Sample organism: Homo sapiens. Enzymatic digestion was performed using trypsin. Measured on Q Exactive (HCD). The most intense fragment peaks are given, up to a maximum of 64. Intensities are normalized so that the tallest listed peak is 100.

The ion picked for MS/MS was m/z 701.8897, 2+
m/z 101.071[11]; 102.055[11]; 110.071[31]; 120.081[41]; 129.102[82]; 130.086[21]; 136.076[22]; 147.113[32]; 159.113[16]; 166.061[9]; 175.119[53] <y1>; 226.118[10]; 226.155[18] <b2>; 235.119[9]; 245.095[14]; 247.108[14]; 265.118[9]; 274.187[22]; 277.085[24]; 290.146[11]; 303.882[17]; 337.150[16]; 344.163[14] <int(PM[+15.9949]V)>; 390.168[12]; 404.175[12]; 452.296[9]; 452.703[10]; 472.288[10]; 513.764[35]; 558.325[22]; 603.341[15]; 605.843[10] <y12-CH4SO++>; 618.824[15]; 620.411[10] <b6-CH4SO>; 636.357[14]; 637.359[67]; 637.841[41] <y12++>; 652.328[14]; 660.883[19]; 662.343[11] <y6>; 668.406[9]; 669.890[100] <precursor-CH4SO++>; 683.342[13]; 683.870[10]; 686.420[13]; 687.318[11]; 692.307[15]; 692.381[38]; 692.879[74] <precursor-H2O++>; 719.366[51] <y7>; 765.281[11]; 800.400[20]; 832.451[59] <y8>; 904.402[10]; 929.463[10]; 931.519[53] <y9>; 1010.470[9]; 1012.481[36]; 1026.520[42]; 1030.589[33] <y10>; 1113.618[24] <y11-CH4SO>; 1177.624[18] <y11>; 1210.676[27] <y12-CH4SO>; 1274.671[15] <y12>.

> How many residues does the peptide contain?
It contains 13 residues.

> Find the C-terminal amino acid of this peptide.
That is arginine (R).

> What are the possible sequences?
1. KPM[+15.9949]VVLGSSALQ[+0.9840]R (confidence 95%)

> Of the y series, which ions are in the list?
y1, y6, y7, y8, y9, y10, y11 and y12.

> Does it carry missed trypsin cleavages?
The peptide contains none.

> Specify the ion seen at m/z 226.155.
That peak, m/z 226.155, is b2: the first 2 residues (KP), charge 1+.